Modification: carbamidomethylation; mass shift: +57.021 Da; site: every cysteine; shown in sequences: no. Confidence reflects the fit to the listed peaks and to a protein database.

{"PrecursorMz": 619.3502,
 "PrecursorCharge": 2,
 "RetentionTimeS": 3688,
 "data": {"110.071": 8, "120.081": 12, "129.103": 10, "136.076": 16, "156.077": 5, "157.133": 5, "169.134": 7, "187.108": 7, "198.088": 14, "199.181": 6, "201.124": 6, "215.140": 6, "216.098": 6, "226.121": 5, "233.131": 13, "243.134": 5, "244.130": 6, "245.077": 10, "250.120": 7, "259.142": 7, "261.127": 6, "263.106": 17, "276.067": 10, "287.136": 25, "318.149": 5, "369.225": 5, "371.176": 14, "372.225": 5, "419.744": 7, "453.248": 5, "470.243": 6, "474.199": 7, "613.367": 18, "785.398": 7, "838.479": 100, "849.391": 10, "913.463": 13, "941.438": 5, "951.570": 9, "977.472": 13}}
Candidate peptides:
#1 GSAALPQPVLER (prob. 85%)
Modifications: none
Molecular formula: C54H92N16O17
Intensity explained: 41%
Bond coverage: 4 of 11
Protein's organism: Danio rerio
Measured neutral mass: 1236.686 Da
Peptide ends: one end was not made by the enzyme
Peak annotations: y7 838.479 | b4 287.136 | y5 613.367 | b3-18 198.088 | y8 951.570 | a4 259.142 | y7^2 419.744 | b3 216.098

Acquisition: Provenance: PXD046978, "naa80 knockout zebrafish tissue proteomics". The sample was sourced from Danio rerio. Zebrafish carrying CRISPR knockout alleles of naa80, the actin N-terminal acetyltransferase, were used to test whether Naa80 acetylates actins in vivo. Skeletal muscle, heart and gut from wild-type, heterozygous and homozygous (two allele) adult fish were analysed by shotgun proteomics to read actin N-terminal acetylation status. Sample details: material: gut; genotype: wild type. The protease here was trypsin. Fragment spectra were generated by HCD and measured on Orbitrap Exploris 480.